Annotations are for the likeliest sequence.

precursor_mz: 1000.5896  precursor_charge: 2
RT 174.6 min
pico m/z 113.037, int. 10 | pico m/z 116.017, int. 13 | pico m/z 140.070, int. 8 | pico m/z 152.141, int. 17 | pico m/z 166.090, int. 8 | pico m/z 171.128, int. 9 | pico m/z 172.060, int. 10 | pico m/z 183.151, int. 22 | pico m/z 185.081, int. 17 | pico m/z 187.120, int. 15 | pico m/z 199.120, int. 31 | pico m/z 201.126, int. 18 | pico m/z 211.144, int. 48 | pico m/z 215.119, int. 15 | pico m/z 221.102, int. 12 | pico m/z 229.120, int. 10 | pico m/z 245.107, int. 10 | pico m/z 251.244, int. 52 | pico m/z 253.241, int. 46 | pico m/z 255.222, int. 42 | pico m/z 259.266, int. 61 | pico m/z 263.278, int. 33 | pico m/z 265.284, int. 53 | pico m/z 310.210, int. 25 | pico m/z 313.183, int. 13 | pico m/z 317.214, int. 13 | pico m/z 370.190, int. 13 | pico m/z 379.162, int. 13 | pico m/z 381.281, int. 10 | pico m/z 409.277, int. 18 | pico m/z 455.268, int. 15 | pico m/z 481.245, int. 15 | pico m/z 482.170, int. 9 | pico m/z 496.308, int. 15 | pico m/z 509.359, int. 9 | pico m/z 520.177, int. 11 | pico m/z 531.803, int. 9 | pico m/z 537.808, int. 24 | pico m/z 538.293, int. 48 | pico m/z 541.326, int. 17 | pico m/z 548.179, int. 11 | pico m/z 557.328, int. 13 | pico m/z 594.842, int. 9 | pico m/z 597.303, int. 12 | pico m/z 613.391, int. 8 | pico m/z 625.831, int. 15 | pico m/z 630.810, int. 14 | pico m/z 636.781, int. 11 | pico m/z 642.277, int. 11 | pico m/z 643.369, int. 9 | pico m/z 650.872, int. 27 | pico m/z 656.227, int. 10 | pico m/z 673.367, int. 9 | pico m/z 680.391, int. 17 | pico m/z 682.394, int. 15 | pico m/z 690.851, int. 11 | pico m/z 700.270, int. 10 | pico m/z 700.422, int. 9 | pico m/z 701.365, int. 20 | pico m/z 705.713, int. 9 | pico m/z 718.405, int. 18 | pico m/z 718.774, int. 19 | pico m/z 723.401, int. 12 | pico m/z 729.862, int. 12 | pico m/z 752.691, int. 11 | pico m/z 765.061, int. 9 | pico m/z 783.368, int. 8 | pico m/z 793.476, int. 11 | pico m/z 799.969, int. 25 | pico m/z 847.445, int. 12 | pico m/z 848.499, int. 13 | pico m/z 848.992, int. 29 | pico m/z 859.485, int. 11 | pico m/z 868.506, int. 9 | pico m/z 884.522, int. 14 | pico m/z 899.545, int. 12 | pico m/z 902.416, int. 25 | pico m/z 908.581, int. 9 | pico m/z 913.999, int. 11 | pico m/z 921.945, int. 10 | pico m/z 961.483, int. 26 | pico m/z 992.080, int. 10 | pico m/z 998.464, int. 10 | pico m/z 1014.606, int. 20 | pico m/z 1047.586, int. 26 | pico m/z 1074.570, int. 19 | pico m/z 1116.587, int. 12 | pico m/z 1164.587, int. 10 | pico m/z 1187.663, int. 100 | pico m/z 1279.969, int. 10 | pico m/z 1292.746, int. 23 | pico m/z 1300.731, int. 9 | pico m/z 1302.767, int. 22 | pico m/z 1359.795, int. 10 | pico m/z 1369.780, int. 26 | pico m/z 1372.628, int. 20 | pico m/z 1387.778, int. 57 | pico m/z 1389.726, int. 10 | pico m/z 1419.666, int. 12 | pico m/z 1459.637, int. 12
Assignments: 1187.663 = b8 | 1387.778 = b10 | 961.483 = b6 | 1369.780 = b10-H2O | 1074.570 = b7 | 718.405 = b4 | 847.445 = b5 | 992.080 = parent-NH3^2+ | 908.581 = y9-H2O | 1300.731 = b9 | 700.422 = y7 | 613.391 = y6
Candidates, best first:
1. (+304.21)-DQAVENILLSPLVVVS, 0.75
2. another sequence or form, 0.25
Observed mass: 1999.165 Da

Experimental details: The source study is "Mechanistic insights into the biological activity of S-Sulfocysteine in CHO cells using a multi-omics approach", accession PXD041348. The sample was sourced from Cricetulus griseus. Sample details: run type: fraction series; strain: CHO-K1 GS; material: cells; extract: tryptic peptides, high pH reversed-phase fraction; fraction: fraction 2. Proteolytic enzyme: trypsin. Tandem mass spectra were obtained on timsTOF Pro.